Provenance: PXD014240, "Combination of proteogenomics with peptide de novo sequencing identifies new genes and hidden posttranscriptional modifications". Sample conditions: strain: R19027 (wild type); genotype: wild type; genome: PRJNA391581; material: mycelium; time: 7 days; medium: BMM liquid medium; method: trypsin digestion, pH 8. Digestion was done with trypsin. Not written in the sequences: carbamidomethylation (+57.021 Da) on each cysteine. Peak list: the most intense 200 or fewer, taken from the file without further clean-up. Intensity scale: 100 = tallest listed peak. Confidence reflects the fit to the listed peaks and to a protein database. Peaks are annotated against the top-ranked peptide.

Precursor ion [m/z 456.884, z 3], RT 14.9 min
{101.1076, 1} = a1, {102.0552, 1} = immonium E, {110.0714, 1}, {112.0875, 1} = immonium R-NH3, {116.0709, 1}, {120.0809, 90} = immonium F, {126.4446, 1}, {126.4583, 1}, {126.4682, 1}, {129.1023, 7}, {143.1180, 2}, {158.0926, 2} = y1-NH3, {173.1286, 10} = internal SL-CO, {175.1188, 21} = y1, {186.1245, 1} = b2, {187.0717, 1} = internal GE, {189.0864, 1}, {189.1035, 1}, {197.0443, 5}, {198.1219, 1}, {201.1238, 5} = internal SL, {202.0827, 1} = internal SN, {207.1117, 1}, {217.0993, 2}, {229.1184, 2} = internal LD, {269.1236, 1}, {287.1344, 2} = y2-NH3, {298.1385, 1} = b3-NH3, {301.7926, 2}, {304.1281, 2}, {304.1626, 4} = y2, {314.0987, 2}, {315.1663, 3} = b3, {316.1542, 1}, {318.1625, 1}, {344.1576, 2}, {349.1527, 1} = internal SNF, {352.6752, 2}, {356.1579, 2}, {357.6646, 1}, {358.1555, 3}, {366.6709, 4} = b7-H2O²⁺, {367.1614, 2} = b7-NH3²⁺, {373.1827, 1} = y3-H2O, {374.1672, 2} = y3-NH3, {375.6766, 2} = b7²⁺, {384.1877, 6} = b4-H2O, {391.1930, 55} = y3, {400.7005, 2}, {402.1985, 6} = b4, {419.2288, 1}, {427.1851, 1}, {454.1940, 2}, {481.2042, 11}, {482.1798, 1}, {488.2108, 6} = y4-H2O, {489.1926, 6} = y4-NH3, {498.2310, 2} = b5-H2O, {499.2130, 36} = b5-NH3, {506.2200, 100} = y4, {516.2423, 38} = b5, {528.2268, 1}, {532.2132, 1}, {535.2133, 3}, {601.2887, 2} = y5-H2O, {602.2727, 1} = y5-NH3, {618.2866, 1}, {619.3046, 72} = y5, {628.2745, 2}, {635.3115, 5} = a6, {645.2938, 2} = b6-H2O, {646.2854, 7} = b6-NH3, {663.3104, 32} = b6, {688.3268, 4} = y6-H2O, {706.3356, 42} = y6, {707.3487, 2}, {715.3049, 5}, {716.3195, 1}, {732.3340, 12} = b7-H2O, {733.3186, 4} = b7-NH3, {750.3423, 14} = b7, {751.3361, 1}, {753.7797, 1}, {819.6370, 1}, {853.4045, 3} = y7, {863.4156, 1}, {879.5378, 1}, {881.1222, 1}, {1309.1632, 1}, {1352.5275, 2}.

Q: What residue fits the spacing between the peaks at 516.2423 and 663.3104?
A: The spacing of 147.0681 matches phenylalanine (F), whose residue mass is 147.0684.

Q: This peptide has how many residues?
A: A total of 12 residues.

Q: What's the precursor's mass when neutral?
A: A neutral mass of 1367.630 Da follows from (m/z − 1.00728) × 3.

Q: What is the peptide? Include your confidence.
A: KGESNFSLDSER (0.99)